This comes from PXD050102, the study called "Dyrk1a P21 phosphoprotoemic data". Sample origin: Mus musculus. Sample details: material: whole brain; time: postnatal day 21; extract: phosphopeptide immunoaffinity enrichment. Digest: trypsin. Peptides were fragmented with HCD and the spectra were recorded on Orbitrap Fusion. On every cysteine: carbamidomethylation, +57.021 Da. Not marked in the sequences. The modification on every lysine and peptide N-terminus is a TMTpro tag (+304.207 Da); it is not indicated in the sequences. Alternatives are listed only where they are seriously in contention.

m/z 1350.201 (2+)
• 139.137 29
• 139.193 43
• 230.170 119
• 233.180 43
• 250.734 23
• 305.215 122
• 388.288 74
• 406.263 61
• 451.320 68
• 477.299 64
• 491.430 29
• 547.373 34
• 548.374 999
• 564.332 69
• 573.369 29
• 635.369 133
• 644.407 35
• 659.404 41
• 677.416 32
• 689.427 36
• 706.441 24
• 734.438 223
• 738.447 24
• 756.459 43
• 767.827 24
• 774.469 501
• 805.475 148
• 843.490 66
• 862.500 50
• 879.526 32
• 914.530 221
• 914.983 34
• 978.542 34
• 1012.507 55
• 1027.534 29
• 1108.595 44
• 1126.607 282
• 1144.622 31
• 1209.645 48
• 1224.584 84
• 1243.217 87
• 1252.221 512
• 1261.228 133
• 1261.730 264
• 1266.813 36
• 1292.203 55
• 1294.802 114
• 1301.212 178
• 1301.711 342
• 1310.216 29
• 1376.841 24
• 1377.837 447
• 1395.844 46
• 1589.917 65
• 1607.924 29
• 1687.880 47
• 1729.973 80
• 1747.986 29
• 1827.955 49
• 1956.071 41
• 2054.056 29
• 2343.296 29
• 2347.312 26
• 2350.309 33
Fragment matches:
305.215	intact tag
406.263	b1
451.320	y1
477.299	b2
548.374	y2
564.332	b3
635.369	b4
659.404	y3-H2O
677.416	y3
689.427	b9-H3PO4 2+
706.441	a5
734.438	b5
756.459	y4-H2O
774.469	y4
805.475	b6
843.490	y5-H3PO4
862.500	b7
914.530	y6-H3PO4
1012.507	y6
1027.534	b15-H3PO4 2+
1126.607	y8-H3PO4
1224.584	y8
1266.813	a8
1294.802	b8
1301.212	precursor-H3PO4 2+
1301.711	precursor-H3PO4 2+ isotope
1377.837	b9-H3PO4
1589.917	b11-H3PO4
1687.880	b11
1827.955	b13-H3PO4
2054.056	b15-H3PO4
Shortlist:
* TASAVAGKT[+79.9663]PDAS[+79.9663]PEPK | secure
Bond coverage: 14 of 16
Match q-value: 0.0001
Species: Mus musculus